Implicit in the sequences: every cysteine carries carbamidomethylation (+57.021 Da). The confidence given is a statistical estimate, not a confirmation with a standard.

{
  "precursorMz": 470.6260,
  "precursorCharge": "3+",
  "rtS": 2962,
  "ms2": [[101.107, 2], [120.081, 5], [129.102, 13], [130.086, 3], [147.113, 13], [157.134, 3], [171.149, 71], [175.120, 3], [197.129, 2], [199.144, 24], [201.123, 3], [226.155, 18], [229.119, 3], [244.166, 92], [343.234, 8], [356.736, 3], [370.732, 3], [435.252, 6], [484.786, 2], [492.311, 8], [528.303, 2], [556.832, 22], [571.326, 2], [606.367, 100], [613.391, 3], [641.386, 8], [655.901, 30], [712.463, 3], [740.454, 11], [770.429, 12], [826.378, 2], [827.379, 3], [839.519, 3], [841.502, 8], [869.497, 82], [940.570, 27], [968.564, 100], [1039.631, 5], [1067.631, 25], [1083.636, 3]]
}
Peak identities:
147.113 y1 +K
244.166 y2 +P
343.234 y3 +V
492.311 y8 2+
556.832 y9 2+ +E
606.367 y10 2+ +V
655.901 y11 2+ +V
199.144 b2 +VV
839.519 b7
1067.631 b9 +VE
129.102 y1-H2O
130.086 y1-NH3
226.155 y2-H2O
171.149 a2
197.129 int VP
201.123 int VE-CO
229.119 int VE
528.303 int VEEK[Trimethyl]
101.107 imm K
Ranked matches:
- VVVEEK[Trimethyl]IVEVPK 0.70
Measured neutral mass: 1408.856 Da

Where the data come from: The origin of the sample is Toxoplasma gondii ME49. Conditions of this sample: strain: ME49; extract: in-gel tryptic digest. Protease used: trypsin. Instrument of acquisition: Orbitrap Eclipse.